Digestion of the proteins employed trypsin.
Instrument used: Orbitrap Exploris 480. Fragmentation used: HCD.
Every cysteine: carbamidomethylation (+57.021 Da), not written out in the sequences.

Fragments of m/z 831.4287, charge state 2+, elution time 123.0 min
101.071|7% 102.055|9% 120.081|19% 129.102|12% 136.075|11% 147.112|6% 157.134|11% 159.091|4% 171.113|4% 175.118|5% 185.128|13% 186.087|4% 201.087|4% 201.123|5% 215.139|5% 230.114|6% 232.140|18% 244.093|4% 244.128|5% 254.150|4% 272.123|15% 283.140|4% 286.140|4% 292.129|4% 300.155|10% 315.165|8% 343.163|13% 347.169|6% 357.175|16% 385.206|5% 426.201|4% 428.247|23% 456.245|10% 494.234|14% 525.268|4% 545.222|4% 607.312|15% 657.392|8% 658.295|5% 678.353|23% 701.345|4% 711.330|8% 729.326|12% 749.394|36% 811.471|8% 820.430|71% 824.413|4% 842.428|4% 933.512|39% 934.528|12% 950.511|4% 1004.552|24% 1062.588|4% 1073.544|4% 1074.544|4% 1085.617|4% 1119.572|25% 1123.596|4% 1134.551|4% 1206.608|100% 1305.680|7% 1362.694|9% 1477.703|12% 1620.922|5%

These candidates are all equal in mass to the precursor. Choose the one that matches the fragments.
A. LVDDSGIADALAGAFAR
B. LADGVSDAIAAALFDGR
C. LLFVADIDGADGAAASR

Option B.

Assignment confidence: 99%
What each peak is: imm(F) = 120.081; a2+ = 157.134; y1+ = 175.118; b2+ = 185.128; y2+ = 232.140; internal ADG = 244.093; internal GVS = 244.128; internal DGV = 272.123; b3+ = 300.155; internal ADGV = 343.163; y3+ = 347.169; b4+ = 357.175; a5+ = 428.247; b5+ = 456.245; y4+ = 494.234; b6-H2O+ = 525.268; y5+ = 607.312; b7+ = 658.295; y6+ = 678.353; b8-H2O+ = 711.330; y7+ = 749.394; y8+ = 820.430; b9-H2O+ = 824.413; b9+ = 842.428; y9+ = 933.512; y10+ = 1004.552; y11+ = 1119.572; y12+ = 1206.608; y13+ = 1305.680; y14+ = 1362.694; y15+ = 1477.703